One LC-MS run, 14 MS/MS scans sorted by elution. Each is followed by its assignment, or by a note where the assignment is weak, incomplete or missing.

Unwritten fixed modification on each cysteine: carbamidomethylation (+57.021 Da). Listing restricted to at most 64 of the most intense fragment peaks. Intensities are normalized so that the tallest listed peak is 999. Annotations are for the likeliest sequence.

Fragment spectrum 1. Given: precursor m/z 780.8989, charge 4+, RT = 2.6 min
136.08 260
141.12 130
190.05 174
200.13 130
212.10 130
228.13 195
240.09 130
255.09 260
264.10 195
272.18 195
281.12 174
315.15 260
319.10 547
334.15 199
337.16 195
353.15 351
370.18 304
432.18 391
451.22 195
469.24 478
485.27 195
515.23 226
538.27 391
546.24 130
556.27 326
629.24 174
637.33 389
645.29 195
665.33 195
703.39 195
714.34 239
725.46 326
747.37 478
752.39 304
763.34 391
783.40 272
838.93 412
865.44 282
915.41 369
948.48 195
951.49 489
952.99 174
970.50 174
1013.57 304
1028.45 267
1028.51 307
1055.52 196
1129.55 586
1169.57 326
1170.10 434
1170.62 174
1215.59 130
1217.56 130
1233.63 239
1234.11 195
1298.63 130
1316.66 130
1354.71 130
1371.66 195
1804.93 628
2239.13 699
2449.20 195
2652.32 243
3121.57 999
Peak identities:
725.46 → y6
665.33 → y11++
838.93 → y14++ +LAY
1804.93 → y15 +Q
2239.13 → y19
1169.57 → y20++ +V
1233.63 → y21++ +Q
2652.32 → y23 +SV
970.50 → y26+++ +SAV
752.39 → y27++++ +P
212.10 → b2 +NP
469.24 → b5 +SAV
556.27 → b6 +S
783.40 → b8 +VQ
1217.56 → b12
1316.66 → b13 +V
951.49 → y8-NH3
2449.20 → y21-NH3
281.12 → b3-H2O
353.15 → b4-NH3
451.22 → b5-H2O
637.33 → b7-H2O
865.44 → b9-NH3
1298.63 → b13-H2O
Putative peptide: NPSAVSVQVGDYVQLAYSHHNESPLRPR, 0.90
Mods: none; Elemental formula: C136H210N42O43; Monoisotopic mass: 3119.5537 Da; Bond coverage: 12 of 27; Observed mass: 3119.566 Da

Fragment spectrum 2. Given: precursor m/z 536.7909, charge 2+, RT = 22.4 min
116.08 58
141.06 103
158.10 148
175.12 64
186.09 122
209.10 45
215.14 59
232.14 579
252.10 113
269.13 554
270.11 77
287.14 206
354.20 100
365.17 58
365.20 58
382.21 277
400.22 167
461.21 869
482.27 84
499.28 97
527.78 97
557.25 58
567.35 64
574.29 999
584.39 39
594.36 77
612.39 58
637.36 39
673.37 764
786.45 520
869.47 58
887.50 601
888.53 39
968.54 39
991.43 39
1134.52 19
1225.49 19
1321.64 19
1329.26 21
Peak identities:
175.12 → y1 +R
232.14 → y2 +G
461.21 → y5 +GGD
574.29 → y6 +L
673.37 → y7 +V
786.45 → y8 +L
887.50 → y9 +T
186.09 → b2 +NA
287.14 → b3 +T
400.22 → b4 +L
499.28 → b5 +V
869.47 → y9-H2O
269.13 → b3-H2O
270.11 → b3-NH3
382.21 → b4-H2O
482.27 → b5-NH3
594.36 → b6-H2O
527.78 → precursor-H2O++
Putative peptide: NATLVLGGDGR, 0.99
Mods: none; Elemental formula: C44H77N15O16; Monoisotopic mass: 1071.5673 Da; Bond coverage: 7 of 10; Observed mass: 1071.567 Da

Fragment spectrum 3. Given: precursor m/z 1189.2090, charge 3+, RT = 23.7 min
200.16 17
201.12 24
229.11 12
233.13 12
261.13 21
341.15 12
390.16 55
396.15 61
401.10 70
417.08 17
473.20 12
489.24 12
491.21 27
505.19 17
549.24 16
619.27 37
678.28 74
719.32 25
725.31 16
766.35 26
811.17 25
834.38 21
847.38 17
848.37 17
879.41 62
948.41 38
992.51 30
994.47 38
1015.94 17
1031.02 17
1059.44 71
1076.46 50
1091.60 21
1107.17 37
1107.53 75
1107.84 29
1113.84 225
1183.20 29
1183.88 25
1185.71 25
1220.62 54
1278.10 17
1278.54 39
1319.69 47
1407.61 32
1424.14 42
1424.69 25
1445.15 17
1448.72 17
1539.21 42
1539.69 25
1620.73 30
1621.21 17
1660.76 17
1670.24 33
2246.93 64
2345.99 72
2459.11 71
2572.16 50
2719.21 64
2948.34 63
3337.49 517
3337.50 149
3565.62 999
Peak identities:
549.24 → y4
678.28 → y5 +E
834.38 → y7 +GV
948.41 → y8 +N
1076.46 → y10 +GA
1278.54 → y12 +SD
1407.61 → y13 +E
1015.94 → y19++
1059.44 → y20++ +S
2246.93 → y21 +E
2345.99 → y22 +V
2459.11 → y23 +L
2572.16 → y24 +L
2719.21 → y25 +F
1424.14 → y26++ +Q
2948.34 → y27 +T
1539.21 → y28++ +E
1620.73 → y29++ +Y
3337.50 → y30 +P
489.24 → b4
719.32 → b6 +ET
847.38 → b7 +Q
1107.53 → b9 +FL
1220.62 → b10 +L
1319.69 → b11 +V
1448.72 → b12 +E
1660.76 → y30-NH3++
201.12 → a2
1183.20 → precursor-H2O+++
3565.62 → precursor
390.16 → int PYE
491.21 → int PYET
Putative peptide: DIPYETQFLLVESNDGSHLESDGANGVECNQK, 0.99
Mods: only the fixed ones; Elemental formula: C150H229N41O58S; Monoisotopic mass: 3564.5951 Da; Bond coverage: 19 of 31; Observed mass: 3564.605 Da

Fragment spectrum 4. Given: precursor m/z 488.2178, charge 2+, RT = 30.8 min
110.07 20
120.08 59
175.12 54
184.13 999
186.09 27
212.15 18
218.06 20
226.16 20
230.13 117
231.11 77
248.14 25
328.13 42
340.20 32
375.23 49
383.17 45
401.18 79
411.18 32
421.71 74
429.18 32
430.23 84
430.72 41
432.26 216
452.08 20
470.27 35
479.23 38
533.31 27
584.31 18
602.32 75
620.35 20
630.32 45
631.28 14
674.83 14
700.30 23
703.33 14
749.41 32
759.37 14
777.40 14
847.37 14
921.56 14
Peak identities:
175.12 → y1 +R
375.23 → y3 +SI
432.26 → y4 +G
533.31 → y5 +T
700.30 → y6 +S[Phospho]
847.37 → y7 +F
602.32 → y6-H3PO4
749.41 → y7-H3PO4
703.33 → b7-H3PO4
248.14 → a2
120.08 → immonium F
Putative peptide: QFS[Phospho]TGSIR, 0.50 or QFS[Phospho]TGSLR, 0.50
Observed mass: 974.421 Da

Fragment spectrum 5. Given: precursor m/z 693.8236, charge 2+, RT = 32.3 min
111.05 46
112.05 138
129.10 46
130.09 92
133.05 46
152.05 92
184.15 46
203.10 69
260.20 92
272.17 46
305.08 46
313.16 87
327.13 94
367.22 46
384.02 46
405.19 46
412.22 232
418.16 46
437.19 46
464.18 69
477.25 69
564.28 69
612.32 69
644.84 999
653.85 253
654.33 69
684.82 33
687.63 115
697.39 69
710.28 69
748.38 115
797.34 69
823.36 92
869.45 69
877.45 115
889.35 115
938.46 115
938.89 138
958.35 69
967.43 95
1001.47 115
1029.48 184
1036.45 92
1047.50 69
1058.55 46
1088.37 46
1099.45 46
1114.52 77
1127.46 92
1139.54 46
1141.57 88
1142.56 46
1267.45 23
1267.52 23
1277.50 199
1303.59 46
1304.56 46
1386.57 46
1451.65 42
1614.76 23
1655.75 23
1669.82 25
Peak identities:
260.20 → y2 +LK
477.25 → y4 +GC
564.28 → y5 +S
877.45 → y8 +EAL
710.28 → b6
823.36 → b7 +L
967.43 → b9 +SG
1127.46 → b10 +C
129.10 → y1-H2O
130.09 → y1-NH3
313.16 → b3-H3PO4
412.22 → b4-H3PO4
612.32 → b6-H3PO4
869.45 → b9-H3PO4
1029.48 → b10-H3PO4
1142.56 → b11-H3PO4
644.84 → precursor-H3PO4++
684.82 → precursor-H2O++
Putative peptide: SRS[Phospho]VEALSGCLK, 0.70 or S[Phospho]RSVEALSGCLK, 0.30
Observed mass: 1385.633 Da

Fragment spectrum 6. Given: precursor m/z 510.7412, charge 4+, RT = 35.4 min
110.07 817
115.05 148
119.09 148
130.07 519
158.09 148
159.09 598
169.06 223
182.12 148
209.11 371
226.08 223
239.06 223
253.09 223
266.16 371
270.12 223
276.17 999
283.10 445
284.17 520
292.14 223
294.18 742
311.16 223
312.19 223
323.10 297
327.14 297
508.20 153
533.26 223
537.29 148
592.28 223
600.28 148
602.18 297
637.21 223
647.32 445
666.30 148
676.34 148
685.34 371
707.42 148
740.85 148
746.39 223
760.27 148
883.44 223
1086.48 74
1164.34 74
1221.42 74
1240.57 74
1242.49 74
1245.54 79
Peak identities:
284.17 → y2 +HK
647.32 → y5 +FTD
746.39 → y6 +V
883.44 → y7 +H
592.28 → y10++ +TQA
685.34 → y11++ +W
1086.48 → b9
266.16 → y2-H2O
533.26 → y9-NH3++
676.34 → y11-H2O++
740.85 → y12-NH3++
169.06 → b2-H2O
283.10 → b3-H2O
110.07 → immonium H
159.09 → immonium W
Putative peptide: EGNQNQWTQAHVFTDHK, 0.90
Mods: none; Elemental formula: C88H126N28O29; Monoisotopic mass: 2038.9246 Da; Bond coverage: 7 of 16; Observed mass: 2038.936 Da

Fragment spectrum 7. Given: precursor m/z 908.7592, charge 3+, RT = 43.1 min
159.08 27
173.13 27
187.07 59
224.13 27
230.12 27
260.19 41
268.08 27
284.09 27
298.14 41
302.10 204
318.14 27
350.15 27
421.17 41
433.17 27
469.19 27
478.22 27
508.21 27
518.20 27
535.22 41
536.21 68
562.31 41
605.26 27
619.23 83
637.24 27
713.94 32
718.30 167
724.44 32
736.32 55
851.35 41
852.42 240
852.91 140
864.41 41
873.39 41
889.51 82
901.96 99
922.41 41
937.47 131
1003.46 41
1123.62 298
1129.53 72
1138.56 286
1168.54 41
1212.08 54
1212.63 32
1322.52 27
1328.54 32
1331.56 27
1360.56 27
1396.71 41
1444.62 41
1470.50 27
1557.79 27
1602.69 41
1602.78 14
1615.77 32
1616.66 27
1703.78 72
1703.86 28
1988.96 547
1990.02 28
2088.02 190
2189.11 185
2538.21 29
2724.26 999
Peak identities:
260.19 → y2 +IK
889.51 → y8
1123.62 → y10 +PH
562.31 → y10++
1396.71 → y12 +CL
1703.86 → y14 +FC
852.42 → y14++
901.96 → y15++ +V
937.47 → y16++ +A
1988.96 → y17 +D
2088.02 → y18 +V
2189.11 → y19 +T
1138.56 → y20++ +S
1212.08 → y21++ +F
2538.21 → y22 +D
187.07 → b2 +DA
302.10 → b3 +D
536.21 → b5 +FS
637.24 → b6 +T
736.32 → b7 +V
851.35 → b8 +D
1168.54 → b11 +AVF
1328.54 → b12 +C
1129.53 → y20-H2O++
284.09 → b3-H2O
518.20 → b5-H2O
619.23 → b6-H2O
718.30 → b7-H2O
1003.46 → b10-H2O
159.08 → a2
421.17 → int ADFS
478.22 → int AVFC
Putative peptide: DADFSTVDAVFCCLPHGTTQEIIK, 0.99
Mods: only the fixed ones; Elemental formula: C118H182N30O40S2; Monoisotopic mass: 2723.2571 Da; Bond coverage: 14 of 23; Observed mass: 2723.256 Da

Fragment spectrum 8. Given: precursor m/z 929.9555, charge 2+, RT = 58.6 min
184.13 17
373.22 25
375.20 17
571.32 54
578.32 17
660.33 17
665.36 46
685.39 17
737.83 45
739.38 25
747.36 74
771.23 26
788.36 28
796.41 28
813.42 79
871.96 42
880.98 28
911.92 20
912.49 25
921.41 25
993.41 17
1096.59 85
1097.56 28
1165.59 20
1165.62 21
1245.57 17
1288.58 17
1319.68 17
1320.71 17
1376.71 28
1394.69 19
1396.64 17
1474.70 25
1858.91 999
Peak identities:
373.22 → y3 +PTR
571.32 → y5 +PT
813.42 → y7 +QN
912.49 → y8 +V
1096.59 → y10 +PS
737.83 → y14++
788.36 → y15++ +T
1288.58 → b13
796.41 → y7-NH3
1165.59 → y11-H3PO4
1245.57 → y11-H2O
1319.68 → y13-H3PO4
660.33 → y13-H3PO4++
1376.71 → y14-H3PO4
739.38 → y15-H3PO4++
578.32 → b7-H2O
665.36 → b8-H3PO4
880.98 → precursor-H3PO4++
1858.91 → precursor
Putative peptide: LGLTGPGS[Phospho]PSVQNPTPTR, 0.98
Mods: phosphorylation on S8; Elemental formula: C76H128N23O29P; Monoisotopic mass: 1857.8986 Da; Bond coverage: 7 of 17; Observed mass: 1857.896 Da

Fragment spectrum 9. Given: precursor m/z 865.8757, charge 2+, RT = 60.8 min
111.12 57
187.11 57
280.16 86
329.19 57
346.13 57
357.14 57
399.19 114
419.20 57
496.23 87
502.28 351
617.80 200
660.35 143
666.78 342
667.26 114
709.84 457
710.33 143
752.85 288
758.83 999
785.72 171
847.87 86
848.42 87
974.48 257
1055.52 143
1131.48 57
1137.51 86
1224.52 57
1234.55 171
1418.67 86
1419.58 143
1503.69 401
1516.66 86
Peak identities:
502.28 → y4
660.35 → y6 +SA
848.42 → y8 +TS
666.78 → y12++
1419.58 → y13 +S
1516.66 → y14 +P
758.83 → y14++
399.19 → b4
496.23 → b5 +P
974.48 → y10-H3PO4
1137.51 → y11-H3PO4
617.80 → y12-H3PO4++
1418.67 → y14-H3PO4
709.84 → y14-H3PO4++
1131.48 → b12-H3PO4
187.11 → a2
Putative peptide: DVPSPYGS[Phospho]TSSAPVMR, 0.85 or DVPSPYGSTS[Phospho]SAPVMR, 0.10
Mods: phosphorylation on S8; Elemental formula: C70H112N19O28PS; Monoisotopic mass: 1729.7383 Da; Bond coverage: 7 of 15; Observed mass: 1729.737 Da

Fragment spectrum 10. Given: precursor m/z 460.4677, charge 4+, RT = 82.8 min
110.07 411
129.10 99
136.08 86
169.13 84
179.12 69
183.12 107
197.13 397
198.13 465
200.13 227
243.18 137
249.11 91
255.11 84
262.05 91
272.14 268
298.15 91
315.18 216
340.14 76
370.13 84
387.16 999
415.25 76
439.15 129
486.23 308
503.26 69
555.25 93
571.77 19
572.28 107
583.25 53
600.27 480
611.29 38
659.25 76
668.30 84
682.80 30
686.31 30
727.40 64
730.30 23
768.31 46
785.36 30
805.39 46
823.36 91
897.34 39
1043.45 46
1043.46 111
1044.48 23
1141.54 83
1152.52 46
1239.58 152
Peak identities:
686.31 → y6
823.36 → y7 +H
1043.46 → y9 +GY
571.77 → y10++ +V
1239.58 → y11 +P
272.14 → b2 +RD
387.16 → b3 +D
486.23 → b4 +V
600.27 → b5 +N
129.10 → y1-H2O
668.30 → y6-H2O
611.29 → y11-H2O++
255.11 → b2-NH3
370.13 → b3-NH3
583.25 → b5-NH3
572.28 → a5
169.13 → int PV-CO
197.13 → int PV
110.07 → immonium H
136.08 → immonium Y
Putative peptide: RDDVNPVGYHDGEHTK, 0.99
Mods: none; Elemental formula: C77H115N25O28; Monoisotopic mass: 1837.8343 Da; Bond coverage: 8 of 15; Observed mass: 1837.842 Da

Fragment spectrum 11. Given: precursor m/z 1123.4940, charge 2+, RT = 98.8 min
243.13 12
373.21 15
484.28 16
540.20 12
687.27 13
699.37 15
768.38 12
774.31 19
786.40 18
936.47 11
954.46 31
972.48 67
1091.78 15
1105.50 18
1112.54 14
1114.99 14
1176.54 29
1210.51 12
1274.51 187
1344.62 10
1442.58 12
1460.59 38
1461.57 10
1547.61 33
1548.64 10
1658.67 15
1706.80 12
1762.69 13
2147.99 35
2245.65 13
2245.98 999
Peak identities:
373.21 → y3 +PEK
540.20 → y4 +S[Phospho]
687.27 → y5 +F
774.31 → y6 +S
1274.51 → y10
1460.59 → y11 +W
1547.61 → y12 +S
1762.69 → y14 +SQ
243.13 → b2 +IE
484.28 → b4 +LQ
699.37 → b6 +SQ
786.40 → b7 +S
972.48 → b8 +W
1344.62 → b11 +PM[Oxidation]Q
1706.80 → b14 +QSF
1176.54 → y10-H3PO4
1210.51 → y10-CH4SO
1442.58 → y11-H2O
1658.67 → y13-NH3
768.38 → b7-H2O
954.46 → b8-H2O
1114.99 → precursor-NH3++
2245.98 → precursor
Putative peptide: IELQSQSWPM[Oxidation]QQSFS[Phospho]PEK, 0.99
Mods: oxidation on M10 and phosphorylation on S15; Elemental formula: C95H145N24O35PS; Monoisotopic mass: 2244.9763 Da; Bond coverage: 10 of 17; Observed mass: 2244.973 Da

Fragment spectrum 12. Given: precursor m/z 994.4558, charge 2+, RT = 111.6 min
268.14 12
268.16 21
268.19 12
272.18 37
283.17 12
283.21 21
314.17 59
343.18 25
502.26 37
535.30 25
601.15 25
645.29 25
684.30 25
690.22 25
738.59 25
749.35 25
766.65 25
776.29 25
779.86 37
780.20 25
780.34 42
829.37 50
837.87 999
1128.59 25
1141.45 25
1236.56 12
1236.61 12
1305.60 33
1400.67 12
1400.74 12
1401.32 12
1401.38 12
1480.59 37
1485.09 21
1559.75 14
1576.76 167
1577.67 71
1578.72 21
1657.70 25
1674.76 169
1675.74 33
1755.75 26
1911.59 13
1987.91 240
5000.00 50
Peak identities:
272.18 → y2 +PR
1141.45 → y10
1577.67 → y14
1674.76 → y15 +P
837.87 → y15++
314.17 → b3 +[Acetyl]-ASI
780.34 → y14-H2O++
1576.76 → y15-H3PO4
1657.70 → y15-NH3
829.37 → y15-NH3++
1987.91 → precursor
Putative peptide: [Acetyl]-ASIPPPELDNDSLASS[Phospho]PR, 0.40 or [Acetyl]-ASIPPPELDNDSLAS[Phospho]SPR, 0.10 or [Acetyl]-ASIPPPELDNDS[Phospho]LASSPR, 0.10
Observed mass: 1986.897 Da

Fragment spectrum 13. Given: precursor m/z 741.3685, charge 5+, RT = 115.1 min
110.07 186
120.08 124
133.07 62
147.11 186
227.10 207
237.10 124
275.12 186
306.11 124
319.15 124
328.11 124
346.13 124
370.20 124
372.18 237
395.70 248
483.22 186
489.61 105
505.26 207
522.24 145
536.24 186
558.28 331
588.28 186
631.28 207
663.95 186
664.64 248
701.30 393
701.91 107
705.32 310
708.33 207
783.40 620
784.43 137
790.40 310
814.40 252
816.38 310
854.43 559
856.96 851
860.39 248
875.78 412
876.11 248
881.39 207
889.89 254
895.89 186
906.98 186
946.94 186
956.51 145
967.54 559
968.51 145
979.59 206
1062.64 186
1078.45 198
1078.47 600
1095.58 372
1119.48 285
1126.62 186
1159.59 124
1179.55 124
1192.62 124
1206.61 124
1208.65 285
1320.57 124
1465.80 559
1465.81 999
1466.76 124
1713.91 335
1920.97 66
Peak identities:
783.40 → y7
854.43 → y8 +A
967.54 → y9 +L
1095.58 → y10 +Q
1208.65 → y11 +L
1466.76 → y14 +SGN
856.96 → y16++ +FV
1192.62 → y23++
875.78 → y26+++ +PSG
275.12 → b2 +HH
790.40 → b7
395.70 → b7++
1078.47 → b9 +CQ
588.28 → b10++ +P
889.89 → b17++
631.28 → b18+++ +L
370.20 → b3-H2O
558.28 → b5-H2O
110.07 → immonium H
Putative peptide: HHISTVDCQPSGPASGM[Oxidation]LVFVSGNLQLAGEEHALK, 0.90
Mods: oxidation on M17; Elemental formula: C159H252N46O52S2; Monoisotopic mass: 3701.7930 Da; Bond coverage: 14 of 34; Observed mass: 3701.806 Da

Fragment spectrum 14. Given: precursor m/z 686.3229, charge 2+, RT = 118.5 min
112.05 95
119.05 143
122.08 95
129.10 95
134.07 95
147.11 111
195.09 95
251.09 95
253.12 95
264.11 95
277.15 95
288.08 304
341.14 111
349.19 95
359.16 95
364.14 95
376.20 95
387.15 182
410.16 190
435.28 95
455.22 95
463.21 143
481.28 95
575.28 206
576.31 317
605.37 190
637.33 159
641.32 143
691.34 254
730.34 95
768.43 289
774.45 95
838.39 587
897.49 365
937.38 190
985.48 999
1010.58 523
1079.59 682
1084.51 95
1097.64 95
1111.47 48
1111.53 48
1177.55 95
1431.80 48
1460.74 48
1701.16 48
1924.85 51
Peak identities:
435.28 → y3 +LFR
605.37 → y5 +GI
768.43 → y6 +Y
897.49 → y7 +E
1010.58 → y8 +I
1177.55 → y9 +S[Phospho]
195.09 → b2 +GH
937.38 → b8
1079.59 → y9-H3PO4
264.11 → b3-H3PO4
637.33 → precursor-H3PO4++
Putative peptide: GHS[Phospho]IEYGILFR, 0.99
Mods: phosphorylation on S3; Elemental formula: C60H91N16O19P; Monoisotopic mass: 1370.6384 Da; Bond coverage: 6 of 10; Observed mass: 1370.631 Da

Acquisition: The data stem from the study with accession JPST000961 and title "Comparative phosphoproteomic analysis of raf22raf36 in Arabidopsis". The specimen is from Arabidopsis thaliana. Digested with trypsin. Spectrometer: TripleTOF 5600.